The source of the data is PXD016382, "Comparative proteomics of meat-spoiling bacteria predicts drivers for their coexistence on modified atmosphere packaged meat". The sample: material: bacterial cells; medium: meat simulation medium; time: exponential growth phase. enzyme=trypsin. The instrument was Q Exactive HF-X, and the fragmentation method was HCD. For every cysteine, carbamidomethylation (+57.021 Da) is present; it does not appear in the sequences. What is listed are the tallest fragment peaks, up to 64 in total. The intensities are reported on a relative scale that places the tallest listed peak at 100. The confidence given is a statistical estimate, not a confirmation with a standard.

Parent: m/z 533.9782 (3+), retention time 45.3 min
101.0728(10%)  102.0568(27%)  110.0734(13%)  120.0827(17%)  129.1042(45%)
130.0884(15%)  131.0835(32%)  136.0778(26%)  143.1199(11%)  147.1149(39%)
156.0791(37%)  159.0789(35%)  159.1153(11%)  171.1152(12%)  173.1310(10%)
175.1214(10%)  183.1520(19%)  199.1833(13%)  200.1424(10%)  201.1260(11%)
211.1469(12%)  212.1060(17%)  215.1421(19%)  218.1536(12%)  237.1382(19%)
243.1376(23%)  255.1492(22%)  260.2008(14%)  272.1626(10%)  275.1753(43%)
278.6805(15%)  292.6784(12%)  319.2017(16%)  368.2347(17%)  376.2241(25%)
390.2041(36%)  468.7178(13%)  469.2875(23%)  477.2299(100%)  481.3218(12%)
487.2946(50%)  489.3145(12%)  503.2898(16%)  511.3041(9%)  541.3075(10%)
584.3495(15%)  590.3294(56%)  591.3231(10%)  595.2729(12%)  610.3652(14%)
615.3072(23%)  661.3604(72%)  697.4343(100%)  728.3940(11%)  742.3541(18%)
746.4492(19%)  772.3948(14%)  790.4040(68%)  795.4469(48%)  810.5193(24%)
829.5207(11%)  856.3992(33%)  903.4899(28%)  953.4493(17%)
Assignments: 102.0568 immonium E, 129.1042 y1-H2O, 130.0884 y1-NH3, 147.1149 y1, 200.1424 b2, 201.1260 y2-NH3, 218.1536 y2, 272.1626 AIS internal, 275.1753 y3, 292.6784 b6++, 390.2041 y4, 469.2875 b5-H2O, 487.2946 b5, 503.2898 y5, 584.3495 b6, 661.3604 y7, 697.4343 b7, 772.3948 y8-H2O, 790.4040 y8, 810.5193 b8, 903.4899 y9
Peptide: KAISSPLLEASIDGAK
Match confidence: confident, 99%
Next best: none
Modifications: none
Matched intensity: 43%
Order not fixed by the main ion series: K1-A2, I3-S5, A10-S11